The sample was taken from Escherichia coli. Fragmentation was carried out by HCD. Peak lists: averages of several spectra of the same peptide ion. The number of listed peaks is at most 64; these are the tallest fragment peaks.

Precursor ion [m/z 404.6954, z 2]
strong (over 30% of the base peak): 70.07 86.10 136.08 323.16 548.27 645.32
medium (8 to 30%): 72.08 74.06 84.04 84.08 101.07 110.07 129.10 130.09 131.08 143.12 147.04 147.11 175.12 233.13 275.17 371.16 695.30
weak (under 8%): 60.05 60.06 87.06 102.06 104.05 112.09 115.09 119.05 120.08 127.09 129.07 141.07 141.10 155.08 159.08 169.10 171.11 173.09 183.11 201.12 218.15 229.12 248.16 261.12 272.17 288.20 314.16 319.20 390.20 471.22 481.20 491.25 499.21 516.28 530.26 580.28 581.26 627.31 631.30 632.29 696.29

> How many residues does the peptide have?
Peptide length = 8 residues.

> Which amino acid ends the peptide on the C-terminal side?
That is lysine (K).

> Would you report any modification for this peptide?
None to report.

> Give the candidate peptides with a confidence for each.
{"YPGTDGAK": "near certain"}

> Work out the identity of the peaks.
147.11 → y1
218.15 → y2
275.17 → y3
390.20 → y4
491.25 → y5
548.27 → y6
645.32 → y7
323.16 → y7(2+)
261.12 → b2
129.10 → y1-18
130.09 → y1-17
201.12 → y2-17
530.26 → y6-18
627.31 → y7-18
314.16 → y7-18(2+)
233.13 → a2
101.07 → int GA-28
127.09 → int PG-28
129.07 → int GA
131.08 → int GT-28
141.07 → int GT-18
155.08 → int PG
159.08 → int GT
371.16 → int PGTD
499.21 → int PGTDGA
70.07 → imm. P
74.06 → imm. T
84.08 → imm. K-17
136.08 → imm. Y

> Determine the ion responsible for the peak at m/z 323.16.
m/z 323.16 = y7(2+); the last 7 residues (PGTDGAK), charge 2+.

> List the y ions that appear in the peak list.
y1, y2, y3, y4, y5, y6 and y7.

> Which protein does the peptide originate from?
Cell division coordinator CpoB (cpoB, P45955), residues 247 to 254.

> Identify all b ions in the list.
b2.